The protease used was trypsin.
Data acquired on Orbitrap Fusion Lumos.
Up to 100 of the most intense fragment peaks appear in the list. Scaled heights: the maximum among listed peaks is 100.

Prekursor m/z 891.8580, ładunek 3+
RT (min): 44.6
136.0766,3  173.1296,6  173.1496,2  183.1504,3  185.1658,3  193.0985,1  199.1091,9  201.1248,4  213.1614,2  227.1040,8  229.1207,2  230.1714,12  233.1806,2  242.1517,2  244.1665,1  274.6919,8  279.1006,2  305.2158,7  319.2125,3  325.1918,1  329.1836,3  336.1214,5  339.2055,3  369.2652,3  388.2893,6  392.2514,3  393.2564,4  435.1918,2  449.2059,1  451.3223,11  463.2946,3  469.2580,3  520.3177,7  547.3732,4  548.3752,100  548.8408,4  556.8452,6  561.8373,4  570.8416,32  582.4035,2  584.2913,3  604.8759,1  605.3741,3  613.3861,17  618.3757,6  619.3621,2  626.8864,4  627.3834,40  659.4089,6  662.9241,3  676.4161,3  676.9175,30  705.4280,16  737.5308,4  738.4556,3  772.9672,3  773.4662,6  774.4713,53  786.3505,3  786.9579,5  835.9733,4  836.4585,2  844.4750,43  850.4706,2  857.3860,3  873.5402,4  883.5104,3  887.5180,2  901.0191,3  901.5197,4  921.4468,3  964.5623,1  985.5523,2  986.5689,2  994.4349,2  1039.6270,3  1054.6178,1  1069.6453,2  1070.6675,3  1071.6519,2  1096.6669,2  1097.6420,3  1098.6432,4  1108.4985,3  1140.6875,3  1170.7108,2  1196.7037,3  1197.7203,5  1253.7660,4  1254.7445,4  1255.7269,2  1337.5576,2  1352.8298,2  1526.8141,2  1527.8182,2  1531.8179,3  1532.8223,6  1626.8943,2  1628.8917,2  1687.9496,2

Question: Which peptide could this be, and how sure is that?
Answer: [+304.2071]-K[+304.2071]GMNTLVGYDLVPEPK[+304.2071] [99%]

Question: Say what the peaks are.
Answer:
  451.3223 y1
  548.3752 y2
  274.6919 y2++
  774.4713 y4
  873.5402 y5
  369.2652 b1++
  463.2946 b3++
  1039.6270 b4
  520.3177 b4++
  570.8416 b5++
  1253.7660 b6
  627.3834 b6++
  1352.8298 b7
  676.9175 b7++
  705.4280 b8++
  786.9579 b9++
  1687.9496 b10
  844.4750 b10++
  901.0191 b11++
  659.4089 y3-H2O
  561.8373 b5-H2O++
  618.3757 b6-H2O++
  185.1658 int. LV-CO
  199.1091 int. PE-CO
  201.1248 int. DL-CO
  213.1614 int. LV
  227.1040 int. PE
  229.1207 int. DL
  279.1006 int. YD
  329.1836 int. NTL
  336.1214 int. GYD
  435.1918 int. VGYD
  449.2059 int. GYDL
  136.0766 imm. Y
  305.2158 whole tag
  901.5197 b11++ isotope

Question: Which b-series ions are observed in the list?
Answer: b1, b3, b4, b5, b6, b7, b8, b9, b10 and b11.

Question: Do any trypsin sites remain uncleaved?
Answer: Total missed: 1 (after K1).